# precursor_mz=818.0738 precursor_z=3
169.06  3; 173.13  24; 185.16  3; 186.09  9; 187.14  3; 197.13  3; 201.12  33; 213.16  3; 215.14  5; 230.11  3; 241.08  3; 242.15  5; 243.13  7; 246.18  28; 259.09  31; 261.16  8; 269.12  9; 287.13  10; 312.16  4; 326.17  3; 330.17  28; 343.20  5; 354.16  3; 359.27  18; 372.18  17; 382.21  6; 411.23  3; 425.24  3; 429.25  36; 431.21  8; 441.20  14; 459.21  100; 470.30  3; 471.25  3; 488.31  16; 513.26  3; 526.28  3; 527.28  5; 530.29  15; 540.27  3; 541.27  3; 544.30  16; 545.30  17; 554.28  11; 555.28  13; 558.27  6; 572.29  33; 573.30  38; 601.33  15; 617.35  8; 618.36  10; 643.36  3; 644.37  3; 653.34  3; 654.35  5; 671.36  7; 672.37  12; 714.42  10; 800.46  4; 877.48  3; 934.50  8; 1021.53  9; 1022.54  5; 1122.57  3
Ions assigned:
y3+: 261.16
y5+: 429.25
y6+: 530.29
y7+: 601.33
y8+: 714.42
y9+: 877.48
y10+: 934.50
y11+: 1021.53
b2+: 186.09
b3+: 287.13
b2-NH3+: 169.06
b3-H2O+: 269.12
b4-H2O+: 382.21
Leading candidate: GQTIQIQTQDGNFSGYLATPAGGK
Match confidence: very likely, 90%
Chemical formula: C106H166N30O37
Theoretical neutral mass: 2451.2030 Da
Precursor error: -1.4 ppm
Explained intensity: 19%
Bonds covered: 10 of 23
Source protein: Dienelactone hydrolase (Carboxymethylenebutenolidase) (Rmet_3321, Q1LI33)
Species: Cupriavidus metallidurans
Neutral mass: 2451.200 Da
Residues whose order the peaks leave open: G1-Q2, I4-F13, P20-A21, G22-K24

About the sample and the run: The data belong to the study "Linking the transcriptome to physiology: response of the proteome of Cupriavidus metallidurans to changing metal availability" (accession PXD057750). Source species: Cupriavidus metallidurans CH34. Conditions of this sample: medium: Tris-buffered mineral salt medium with sodium gluconate. The proteins underwent trypsin digestion. Fragmentation: HCD; instrument: Orbitrap Exploris 480.